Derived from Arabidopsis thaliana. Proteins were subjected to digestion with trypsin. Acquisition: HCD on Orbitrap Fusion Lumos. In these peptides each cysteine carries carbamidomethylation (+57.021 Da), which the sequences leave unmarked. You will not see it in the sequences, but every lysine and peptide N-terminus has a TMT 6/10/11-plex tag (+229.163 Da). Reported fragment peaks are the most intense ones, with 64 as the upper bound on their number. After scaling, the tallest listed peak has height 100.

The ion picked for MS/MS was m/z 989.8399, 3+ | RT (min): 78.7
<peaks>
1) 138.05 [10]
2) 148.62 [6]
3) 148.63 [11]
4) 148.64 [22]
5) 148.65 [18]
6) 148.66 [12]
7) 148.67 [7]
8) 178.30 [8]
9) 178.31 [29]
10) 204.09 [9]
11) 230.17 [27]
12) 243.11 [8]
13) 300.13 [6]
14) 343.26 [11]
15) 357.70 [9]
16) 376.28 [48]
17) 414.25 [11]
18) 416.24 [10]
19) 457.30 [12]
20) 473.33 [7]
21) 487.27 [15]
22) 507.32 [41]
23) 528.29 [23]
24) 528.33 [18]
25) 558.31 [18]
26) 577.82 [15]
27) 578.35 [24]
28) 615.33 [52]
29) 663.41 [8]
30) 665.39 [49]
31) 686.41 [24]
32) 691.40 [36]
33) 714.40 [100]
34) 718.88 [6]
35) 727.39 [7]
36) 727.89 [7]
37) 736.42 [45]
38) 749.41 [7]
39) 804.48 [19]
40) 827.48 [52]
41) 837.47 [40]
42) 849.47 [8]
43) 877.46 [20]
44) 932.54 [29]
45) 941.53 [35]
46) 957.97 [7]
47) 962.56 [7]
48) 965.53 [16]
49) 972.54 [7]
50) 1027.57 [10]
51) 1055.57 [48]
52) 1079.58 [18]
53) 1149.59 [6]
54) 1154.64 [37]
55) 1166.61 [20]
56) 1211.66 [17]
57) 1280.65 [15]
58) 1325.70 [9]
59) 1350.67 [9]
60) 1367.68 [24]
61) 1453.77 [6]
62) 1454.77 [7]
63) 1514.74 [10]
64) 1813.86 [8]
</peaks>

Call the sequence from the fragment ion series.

In neutral form, the 3+ precursor at m/z 989.8399 has a mass of 2966.498 Da.

Stepping through the y ions from the C-terminus, beginning from water plus a proton (19.018):
y1 376.28: +357.26 = K(+229.16)
y2 507.32: +131.04 = M
y3 578.35: +71.03 = A
y4 665.39: +87.04 = S
y5 736.42: +71.03 = A
y6 837.47: +101.05 = T
y7 965.53: +128.06 = Q
y8 1079.58: +114.05 = N
y9 1166.61: +87.03 = S
y10 1280.65: +114.04 = N
y11 1367.68: +87.03 = S
y12 1514.74: +147.06 = F
y 1813.86: +299.12 = a gap, left open
From the final y ion to the full peptide (MH+): 1153.65 = a gap, left open

b series, read from the N-terminus, beginning at a proton (1.007):
b 416.24: +415.23 = a gap that fits W, or A + D, or E + G, after taking off the terminal +229.16 (order open)
b 487.27: +71.03 = A
b 558.31: +71.04 = A
b 615.33: +57.02 = G
b 714.40: +99.07 = V
b 827.48: +113.08 = L/I
b 941.53: +114.05 = N
b 1055.57: +114.04 = N
b 1154.64: +99.07 = V
b 1211.66: +57.02 = G
b 1325.70: +114.04 = N
b 1453.77: +128.07 = Q

These steps get as far as {415.23}AAGVLNNVGNQFSNSNQTASAMK, leaving the gaps open. L is written for L/I.

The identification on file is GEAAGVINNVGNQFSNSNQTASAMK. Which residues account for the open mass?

415.23: [+229.1629]-GE, 415.227 by calculation
Its calculated mass is 2966.492 Da, and the precursor gives 2966.498.

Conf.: 0.99
Explained peaks:
230.17  tag ion
243.11  internal-NQ
300.13  internal-GNQ
376.28  y1
416.24  b2
487.27  b3
507.32  y2
558.31  b4
578.35  y3
615.33  b5
665.39  y4
686.41  a6
714.40  b6
736.42  y5
827.48  b7
837.47  y6
941.53  b8
965.53  y7
1027.57  a9
1055.57  b9
1079.58  y8
1149.59  y9-NH3
1154.64  b10
1166.61  y9
1211.66  b11
1280.65  y10
1325.70  b12
1367.68  y11
1453.77  b13
1454.77  b13 13C
1514.74  y12
1813.86  y15